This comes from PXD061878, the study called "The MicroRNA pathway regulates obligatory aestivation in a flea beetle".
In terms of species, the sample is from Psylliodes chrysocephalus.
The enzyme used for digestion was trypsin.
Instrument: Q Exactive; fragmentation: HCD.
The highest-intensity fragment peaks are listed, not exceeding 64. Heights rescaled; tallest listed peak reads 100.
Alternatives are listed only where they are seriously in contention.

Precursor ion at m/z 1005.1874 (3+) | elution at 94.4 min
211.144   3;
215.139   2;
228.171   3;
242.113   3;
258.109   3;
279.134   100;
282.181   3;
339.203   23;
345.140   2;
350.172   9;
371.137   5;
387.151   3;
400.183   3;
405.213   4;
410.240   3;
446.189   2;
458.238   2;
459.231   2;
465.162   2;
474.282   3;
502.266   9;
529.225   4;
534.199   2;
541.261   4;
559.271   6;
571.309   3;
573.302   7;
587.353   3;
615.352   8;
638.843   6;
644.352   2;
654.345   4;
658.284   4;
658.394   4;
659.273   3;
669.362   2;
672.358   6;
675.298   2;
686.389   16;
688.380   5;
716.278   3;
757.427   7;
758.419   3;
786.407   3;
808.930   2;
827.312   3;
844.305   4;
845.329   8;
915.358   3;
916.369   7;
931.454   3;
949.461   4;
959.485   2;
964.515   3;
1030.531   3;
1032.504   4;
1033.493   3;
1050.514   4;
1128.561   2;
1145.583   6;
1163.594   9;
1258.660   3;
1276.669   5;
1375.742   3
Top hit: LTDTGAINYTIIVSATASDAAPLQYLAPY (prob. 90%)
Elemental formula: C137H213N31O45
Calculated monoisotopic mass: 3012.5332 Da
Intensity explained: 67%
Bond coverage: 12 of 28
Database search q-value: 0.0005
Protein: ATP synthase subunit alpha (PSYICH_LOCUS15136, A0A9P0DC57)
Protein positions: 261-289
Observed mass: 3012.540 Da
Peaks accounted for:
211.144   3 = internal PL;
215.139   2 = b2;
228.171   3 = unassigned;
242.113   3 = unassigned;
258.109   3 = internal DAA;
279.134   100 = y2;
282.181   3 = internal APL;
339.203   23 = internal PLQ;
345.140   2 = internal DTGA;
350.172   9 = y3;
371.137   5 = unassigned;
387.151   3 = unassigned;
400.183   3 = unassigned;
405.213   4 = internal LQY;
410.240   3 = internal APLQ;
446.189   2 = unassigned;
458.238   2 = unassigned;
459.231   2 = unassigned;
465.162   2 = unassigned;
474.282   3 = unassigned;
502.266   9 = internal PLQY;
529.225   4 = unassigned;
534.199   2 = unassigned;
541.261   4 = b6-H2O;
559.271   6 = b6;
571.309   3 = unassigned;
573.302   7 = unassigned;
587.353   3 = unassigned;
615.352   8 = internal PLQYL;
638.843   6 = unassigned;
644.352   2 = unassigned;
654.345   4 = b7-H2O;
658.284   4 = unassigned;
658.394   4 = unassigned;
659.273   3 = unassigned;
669.362   2 = unassigned;
672.358   6 = b7;
675.298   2 = unassigned;
686.389   16 = internal PLQYLA;
688.380   5 = unassigned;
716.278   3 = unassigned;
757.427   7 = unassigned;
758.419   3 = unassigned;
786.407   3 = b8;
808.930   2 = unassigned;
827.312   3 = unassigned;
844.305   4 = unassigned;
845.329   8 = unassigned;
915.358   3 = unassigned;
916.369   7 = unassigned;
931.454   3 = b9-H2O;
949.461   4 = b9;
959.485   2 = unassigned;
964.515   3 = y8;
1030.531   3 = unassigned;
1032.504   4 = b10-H2O;
1033.493   3 = b10-NH3;
1050.514   4 = b10;
1128.561   2 = unassigned;
1145.583   6 = b11-H2O;
1163.594   9 = b11;
1258.660   3 = b12-H2O;
1276.669   5 = b12;
1375.742   3 = b13